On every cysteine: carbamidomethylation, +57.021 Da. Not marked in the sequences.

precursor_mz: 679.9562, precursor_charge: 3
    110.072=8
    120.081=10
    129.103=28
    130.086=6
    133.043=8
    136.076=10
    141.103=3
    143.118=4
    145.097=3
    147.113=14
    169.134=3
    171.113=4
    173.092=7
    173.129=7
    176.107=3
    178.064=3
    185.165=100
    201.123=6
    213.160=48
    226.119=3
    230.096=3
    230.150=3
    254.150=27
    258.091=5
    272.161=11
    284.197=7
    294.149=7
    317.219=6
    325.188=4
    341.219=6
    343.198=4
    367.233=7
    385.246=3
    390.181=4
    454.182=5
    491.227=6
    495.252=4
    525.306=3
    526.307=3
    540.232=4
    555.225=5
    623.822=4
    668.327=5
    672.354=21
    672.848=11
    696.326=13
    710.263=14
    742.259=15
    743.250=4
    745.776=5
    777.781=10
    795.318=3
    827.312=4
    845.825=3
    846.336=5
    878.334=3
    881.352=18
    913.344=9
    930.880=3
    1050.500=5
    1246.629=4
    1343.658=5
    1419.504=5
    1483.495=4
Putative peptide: IVATVAPCCSGDMVTCM(ox)K + a sodium ion in place of a proton (+21.982 Da) (site open)
Certainty: highly likely
Could also be: none close
Neutral mass: 2036.847 Da
Fragment ions: 147.11 [y1+], 294.15 [y2+], 454.18 [y3+], 555.23 [y4+], 1483.50 [y12+], 742.26 [y12++], 777.78 [y13++], 827.31 [y14++], 913.34 [y16++], 213.16 [b2+], 284.20 [b3+], 385.25 [b4+], 129.10 [y1-H2O+], 130.09 [y1-NH3+], 230.15 [y2-CH4SO+], 390.18 [y3-CH4SO+], 491.23 [y4-CH4SO+], 710.26 [y12-CH4SO++], 745.78 [y13-CH4SO++], 795.32 [y14-CH4SO++], 881.35 [y16-CH4SO++], 367.23 [b4-H2O+], 185.17 [a2+], 143.12 [internal VA-CO], 145.10 [internal AT-CO], 171.11 [internal VA], 173.09 [internal AT], 173.13 [internal TV-CO], 201.12 [internal TV], 230.10 [internal PC-CO], 254.15 [internal VAT-H2O], 258.09 [internal PC], 272.16 [internal VAT], 343.20 [internal ATVA], 133.04 [imm(C(cam))]

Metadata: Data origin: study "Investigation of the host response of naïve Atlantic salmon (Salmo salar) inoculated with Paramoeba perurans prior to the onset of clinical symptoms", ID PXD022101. Biological source: Salmo salar. Sample conditions: material: blood serum. The digesting enzyme was trypsin. Instrument = Q Exactive; fragmentation = HCD.